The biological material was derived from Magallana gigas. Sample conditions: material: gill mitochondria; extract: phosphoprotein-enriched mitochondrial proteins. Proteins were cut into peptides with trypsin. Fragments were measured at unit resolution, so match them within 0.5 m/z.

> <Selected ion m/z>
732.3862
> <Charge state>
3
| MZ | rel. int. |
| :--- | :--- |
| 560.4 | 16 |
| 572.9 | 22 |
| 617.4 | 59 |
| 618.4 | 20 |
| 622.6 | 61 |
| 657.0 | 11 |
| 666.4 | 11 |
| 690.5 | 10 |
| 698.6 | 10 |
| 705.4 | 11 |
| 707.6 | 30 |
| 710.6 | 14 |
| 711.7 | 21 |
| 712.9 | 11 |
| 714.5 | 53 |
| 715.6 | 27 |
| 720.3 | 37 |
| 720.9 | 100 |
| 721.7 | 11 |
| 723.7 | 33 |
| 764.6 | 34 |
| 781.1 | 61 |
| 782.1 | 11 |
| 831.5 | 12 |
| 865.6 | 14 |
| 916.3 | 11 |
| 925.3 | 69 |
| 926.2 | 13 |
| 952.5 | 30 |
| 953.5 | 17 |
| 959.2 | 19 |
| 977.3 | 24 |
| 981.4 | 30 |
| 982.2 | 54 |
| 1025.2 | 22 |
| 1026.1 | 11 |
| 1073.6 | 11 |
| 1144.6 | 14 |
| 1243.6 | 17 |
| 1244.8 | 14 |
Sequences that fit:
1. IESSVDSILEAVSTFGNVISK | 90%
Modified residues: none
Chemical formula: C96H159N23O35
Calculated monoisotopic mass: 2194.1369 Da
Bonds covered: 12 of 20
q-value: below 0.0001
Matched peaks: 560.4 y_5; 572.9 b_11^2; 617.4 y_6; 618.4 y_6 iso1; 622.6 b_12^2; 657.0 b_13-18^2; 707.6 b_14-18^2; 764.6 y_7; 781.1 b_15-18^2; 831.5 b_8; 865.6 y_8; 925.3 b_18^2; 952.5 y_9; 953.5 y_9 iso1; 977.3 y_19^2; 981.4 b_19^2; 1025.2 b_20^2; 1073.6 b_10; 1144.6 b_11; 1243.6 b_12; 1244.8 b_12 iso1